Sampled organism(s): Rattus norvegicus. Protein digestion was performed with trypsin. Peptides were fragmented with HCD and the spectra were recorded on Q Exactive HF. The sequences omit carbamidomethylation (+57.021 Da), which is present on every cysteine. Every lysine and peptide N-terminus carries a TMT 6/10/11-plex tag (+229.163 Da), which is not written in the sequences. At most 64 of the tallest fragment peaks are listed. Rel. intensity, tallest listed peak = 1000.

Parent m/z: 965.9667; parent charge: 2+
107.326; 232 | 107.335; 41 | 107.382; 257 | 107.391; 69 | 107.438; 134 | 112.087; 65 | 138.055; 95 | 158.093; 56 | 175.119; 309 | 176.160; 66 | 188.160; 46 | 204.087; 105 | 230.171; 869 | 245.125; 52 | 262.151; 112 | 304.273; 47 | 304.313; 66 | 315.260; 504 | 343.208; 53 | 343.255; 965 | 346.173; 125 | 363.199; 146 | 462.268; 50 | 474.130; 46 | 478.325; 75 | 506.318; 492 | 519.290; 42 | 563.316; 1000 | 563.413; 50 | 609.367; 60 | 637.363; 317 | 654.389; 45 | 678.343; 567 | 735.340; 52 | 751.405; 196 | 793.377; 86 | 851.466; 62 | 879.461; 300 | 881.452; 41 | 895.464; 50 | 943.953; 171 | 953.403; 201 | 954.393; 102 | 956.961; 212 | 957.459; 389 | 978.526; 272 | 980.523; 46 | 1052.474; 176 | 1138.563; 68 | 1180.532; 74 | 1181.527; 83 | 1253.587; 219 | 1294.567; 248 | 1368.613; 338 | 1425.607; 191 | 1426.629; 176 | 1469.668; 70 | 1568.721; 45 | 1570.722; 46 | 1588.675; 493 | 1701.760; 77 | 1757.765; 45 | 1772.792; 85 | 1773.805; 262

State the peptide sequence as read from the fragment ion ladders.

The precursor ion at m/z 965.9667 carries charge 2+, so its neutral mass is 1929.919 Da.

y series, read from the C-terminus, starting from water plus a proton (19.018):
y1 175.119: +156.101 = R
y2 262.151: +87.032 = S
y3 363.199: +101.048 = T
y4 462.268: +99.069 = V
y5 563.316: +101.048 = T
y6 678.343: +115.027 = D
y7 793.377: +115.034 = D
y8 953.403: +160.026 = C(+57.02)
y9 1052.474: +99.071 = V
y10 1180.532: +128.058 = Q
y11 1294.567: +114.035 = N
y12 1425.607: +131.040 = M
y13 1588.675: +163.068 = Y
How far from the last y ion to MH+? 342.25 = L/I with the terminal +229.16

From a start of one proton (1.007), the b ions read from the N-terminal end:
b1 343.255: +342.248 = L/I with the terminal +229.16
b2 506.318: +163.063 = Y
b3 637.363: +131.045 = M
b4 751.405: +114.042 = N
b5 879.461: +128.056 = Q
b6 978.526: +99.065 = V
b7 1138.563: +160.037 = C(+57.02)
b8 1253.587: +115.024 = D
b9 1368.613: +115.026 = D
b10 1469.668: +101.055 = T
b11 1568.721: +99.053 = V
Step from the last b ion to MH+ less water: 344.19 = a gap of unknown composition

Peptide match IYMNQVCDDTVTSR; calc. mass 1929.913 Da. These steps cannot tell L from I.

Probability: 0.99
Fragment assignments: {"563.316": "y5", "343.255": "b1", "230.171": "intact tag", "678.343": "y6", "315.260": "a1", "1588.675": "y13", "506.318": "b2", "957.459": "p-NH3++", "1368.613": "b9", "637.363": "b3", "175.119": "y1", "879.461": "b5", "978.526": "b6", "1294.567": "y11", "1253.587": "b8", "956.961": "p-H2O++", "953.403": "y8", "751.405": "b4", "1425.607": "y12", "1052.474": "y9", "363.199": "y3", "346.173": "y3-NH3", "262.151": "y2", "793.377": "y7", "1181.527": "y10 iso1", "478.325": "a2", "1180.532": "y10", "1469.668": "b10", "1138.563": "b7", "112.087": "R-NH3 immonium", "851.466": "a5", "609.367": "a3", "158.093": "y1-NH3", "245.125": "y2-NH3", "462.268": "y4", "1568.721": "b11"}